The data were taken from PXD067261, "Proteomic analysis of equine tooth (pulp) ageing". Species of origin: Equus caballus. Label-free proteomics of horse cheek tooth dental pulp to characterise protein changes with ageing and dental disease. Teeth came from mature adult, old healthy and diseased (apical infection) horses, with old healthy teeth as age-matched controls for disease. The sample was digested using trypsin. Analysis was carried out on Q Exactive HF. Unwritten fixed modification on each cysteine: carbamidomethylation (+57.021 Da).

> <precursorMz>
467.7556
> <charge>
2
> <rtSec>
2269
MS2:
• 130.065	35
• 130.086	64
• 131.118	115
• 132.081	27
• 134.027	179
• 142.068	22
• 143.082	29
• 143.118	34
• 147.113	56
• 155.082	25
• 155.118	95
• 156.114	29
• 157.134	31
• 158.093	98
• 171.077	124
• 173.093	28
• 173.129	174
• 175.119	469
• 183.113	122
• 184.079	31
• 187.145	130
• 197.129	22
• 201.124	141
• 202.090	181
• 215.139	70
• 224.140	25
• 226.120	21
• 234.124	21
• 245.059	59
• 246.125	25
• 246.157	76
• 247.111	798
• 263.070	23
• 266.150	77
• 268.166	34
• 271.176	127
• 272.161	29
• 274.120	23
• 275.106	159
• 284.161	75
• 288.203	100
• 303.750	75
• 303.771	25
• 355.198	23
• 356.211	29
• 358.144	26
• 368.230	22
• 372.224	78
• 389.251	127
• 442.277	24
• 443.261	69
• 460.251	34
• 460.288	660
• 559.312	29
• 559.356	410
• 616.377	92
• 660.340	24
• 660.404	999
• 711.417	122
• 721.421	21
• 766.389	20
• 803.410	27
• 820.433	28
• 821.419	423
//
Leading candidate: [+42.0106]-MTLSTLAR
Confidence: 0.85
Other possibilities: none found
Modified residues: acetylation on the N-terminus; Molecular formula: C39H71N11O13S; Protein match: protein-serine/threonine phosphatase (SSH2, F7DVP7); Protein's organism: Equus caballus; Observed mass: 933.497 Da; Order taken from the database: M1-T2, L3-S4, T5-L6
Peak assignments: y1-NH3 = 158.093 | internal LS-CO = 173.129 | y1 = 175.119 | internal LS-H2O = 183.113 | internal TL-CO = 187.145 | internal TL-H2O = 197.129 | internal LS = 201.124 | internal TL = 215.139 | y2 = 246.157 | a2 = 247.111 | b2 = 275.106 | y7-H2O²⁺ = 372.224 | y4-H2O = 442.277 | y4-NH3 = 443.261 | y4 = 460.288 | y6 = 660.404